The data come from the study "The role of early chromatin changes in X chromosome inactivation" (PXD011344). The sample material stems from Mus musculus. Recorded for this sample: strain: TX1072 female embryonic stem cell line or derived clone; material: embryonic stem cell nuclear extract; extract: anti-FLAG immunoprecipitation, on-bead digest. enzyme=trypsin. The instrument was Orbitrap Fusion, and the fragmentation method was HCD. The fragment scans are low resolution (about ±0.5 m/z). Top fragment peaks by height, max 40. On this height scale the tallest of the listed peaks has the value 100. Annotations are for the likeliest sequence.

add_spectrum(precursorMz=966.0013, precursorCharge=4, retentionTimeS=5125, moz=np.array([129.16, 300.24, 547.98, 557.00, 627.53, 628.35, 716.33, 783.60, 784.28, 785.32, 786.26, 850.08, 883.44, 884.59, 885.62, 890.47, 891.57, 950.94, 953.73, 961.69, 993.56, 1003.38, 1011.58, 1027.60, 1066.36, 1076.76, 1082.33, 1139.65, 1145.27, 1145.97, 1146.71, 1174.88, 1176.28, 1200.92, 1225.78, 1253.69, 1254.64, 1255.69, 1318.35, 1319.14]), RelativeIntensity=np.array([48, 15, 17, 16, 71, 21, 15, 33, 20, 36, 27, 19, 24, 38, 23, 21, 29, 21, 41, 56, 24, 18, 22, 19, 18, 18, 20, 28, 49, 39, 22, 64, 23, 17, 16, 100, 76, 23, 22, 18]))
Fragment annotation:
y9 890.47
y10 +H 1027.60
y19^2 953.73
y20^2 +V 1003.38
y21^2 +F 1076.76
y23^2 +PV 1174.88
y23^3 783.60
y25^2 +GT 1253.69
y26^2 +E 1318.35
y28^3 +TL 950.94
y33^3 1145.27
b3 +DAI 300.24
b8 883.44
b9 +Q 1011.58
b10^2 +T 557.00
b20^2 1082.33
y1-18 129.16
b9-18 or y29^3 993.56
Best match: DAIKPNLMQTLEGTPVFVHAGPFANIAHGNSSVLADK with an M+1 precursor
ID confidence: 85%
Alternatives: none found
Molecular formula: C172H271N47O52S | Share of listed intensity explained: 47% | Backbone bonds with an ion: 14 of 36 | Protein match: Monofunctional C1-tetrahydrofolate synthase, mitochondrial (Mthfd1l, Q3V3R1) | Location: 659-695 | Protein's organism: Mus musculus | Neutral mass: 3859.976 Da (M+1 peak)